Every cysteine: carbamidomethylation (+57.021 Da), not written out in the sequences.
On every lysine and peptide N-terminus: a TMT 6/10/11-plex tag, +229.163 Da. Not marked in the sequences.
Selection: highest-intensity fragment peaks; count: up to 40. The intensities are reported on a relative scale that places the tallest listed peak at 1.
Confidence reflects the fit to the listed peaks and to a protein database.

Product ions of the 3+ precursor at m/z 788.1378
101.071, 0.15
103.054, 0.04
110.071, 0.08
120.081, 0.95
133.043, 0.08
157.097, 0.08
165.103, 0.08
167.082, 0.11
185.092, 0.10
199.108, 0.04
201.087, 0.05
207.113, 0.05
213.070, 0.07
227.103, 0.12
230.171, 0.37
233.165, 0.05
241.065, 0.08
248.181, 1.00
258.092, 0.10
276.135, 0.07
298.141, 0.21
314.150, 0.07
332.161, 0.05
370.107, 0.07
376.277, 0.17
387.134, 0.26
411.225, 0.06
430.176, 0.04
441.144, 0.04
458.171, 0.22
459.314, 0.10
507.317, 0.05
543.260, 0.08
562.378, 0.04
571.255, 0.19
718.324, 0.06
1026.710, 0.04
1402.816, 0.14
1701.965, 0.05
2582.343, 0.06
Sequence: INKLVCTDIADVSVK - fairly confident, 90%
Elemental formula: C96[13C]12H187N22[15N]3O30S | Monoisotopic mass: 2361.3910 Da | Bonds covered: 5 of 14 | Taxon: Homo sapiens | Precursor neutral mass: 2361.392 Da
Assignments: tag ion (230.171) | y1 (376.277) | b8 (1402.816) | imm(C(cam)) (133.043) | b11 (1701.965) | b5 (1026.710) | y3 (562.378)

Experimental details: Species sampled: Homo sapiens. Recorded for this sample: strain: iPSC line with NKX2-1 GFP and SFTPC tdTomato reporters; material: iPSC-derived alveolar epithelial type 2 cells; genotype: doxycycline-inducible KRAS G12D in AAVS1; extract: whole proteome; tmt mix: doxycycline vs vehicle. Protein cleavage by trypsin. The instrument in this experiment was Q Exactive HF-X. The software merged each recognised isotope cluster into one peak at charge 1.